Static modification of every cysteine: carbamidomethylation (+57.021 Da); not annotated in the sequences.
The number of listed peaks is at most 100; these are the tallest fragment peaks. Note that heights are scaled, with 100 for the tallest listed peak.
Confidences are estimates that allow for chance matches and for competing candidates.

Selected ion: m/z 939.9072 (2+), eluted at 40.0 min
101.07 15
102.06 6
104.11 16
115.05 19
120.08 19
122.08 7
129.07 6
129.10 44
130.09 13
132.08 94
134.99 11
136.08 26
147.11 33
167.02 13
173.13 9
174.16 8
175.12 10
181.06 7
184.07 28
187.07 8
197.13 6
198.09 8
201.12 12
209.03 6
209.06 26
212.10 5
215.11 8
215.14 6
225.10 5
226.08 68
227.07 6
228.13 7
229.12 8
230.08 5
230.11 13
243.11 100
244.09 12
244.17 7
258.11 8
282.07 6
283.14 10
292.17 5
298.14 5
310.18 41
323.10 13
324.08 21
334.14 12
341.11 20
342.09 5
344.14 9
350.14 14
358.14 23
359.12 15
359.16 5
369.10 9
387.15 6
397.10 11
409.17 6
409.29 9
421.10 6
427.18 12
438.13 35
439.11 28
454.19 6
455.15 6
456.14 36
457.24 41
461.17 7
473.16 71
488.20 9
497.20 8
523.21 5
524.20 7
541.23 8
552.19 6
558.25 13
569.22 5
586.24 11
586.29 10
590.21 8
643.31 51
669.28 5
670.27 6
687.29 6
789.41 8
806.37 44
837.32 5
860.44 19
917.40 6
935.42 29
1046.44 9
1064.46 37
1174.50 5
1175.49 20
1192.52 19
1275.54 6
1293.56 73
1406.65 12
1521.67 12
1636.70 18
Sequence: NQDDITQEEYGEFYK, high, 99%
Elemental formula: C82H115N19O32
Precursor error: +2.3 ppm
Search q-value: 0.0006
Measured neutral mass: 1877.800 Da
Order taken from the database: N1-Q2
Ion assignments:
- y1, 147.11
- y2, 310.18
- y3, 457.24
- y4, 586.29
- y5, 643.31
- y6, 806.37
- y7, 935.42
- y8, 1064.46
- y9, 1192.52
- y10, 1293.56
- y11, 1406.65
- y12, 1521.67
- y13, 1636.70
- b2, 243.11
- b3, 358.14
- b4, 473.16
- b6, 687.29
- y1-H2O, 129.10
- y1-NH3, 130.09
- y2-H2O, 292.17
- y7-H2O, 917.40
- y8-H2O, 1046.44
- y9-H2O, 1174.50
- y9-NH3, 1175.49
- y10-H2O, 1275.54
- b2-H2O, 225.10
- b2-NH3, 226.08
- b3-NH3, 341.11
- b4-H2O, 455.15
- b4-NH3, 456.14
- b5-NH3, 569.22
- b6-H2O, 669.28
- b6-NH3, 670.27
- a2, 215.11
- internal GE, 187.07
- internal IT-H2O, 197.13
- internal DI-CO, 201.12
- internal TQ-H2O, 212.10
- internal IT, 215.14
- internal DI, 229.12
- internal TQ, 230.11
- internal QD, 244.09
- internal QE, 258.11
- internal GEF, 334.14
- internal DDI, 344.14
- internal EYG, 350.14
- internal QDD, 359.12
- internal TQE, 359.16
- internal QEE, 387.15
- internal TQEE, 488.20
- internal YGEF, 497.20
- Q immonium, 101.07
- E immonium, 102.06
- F immonium, 120.08
- Y immonium, 136.08

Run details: The biological source of the sample is Macrostomum lignano. Experimental condition: strain: DV1. Cleaved with trypsin. Acquisition: HCD on Q Exactive.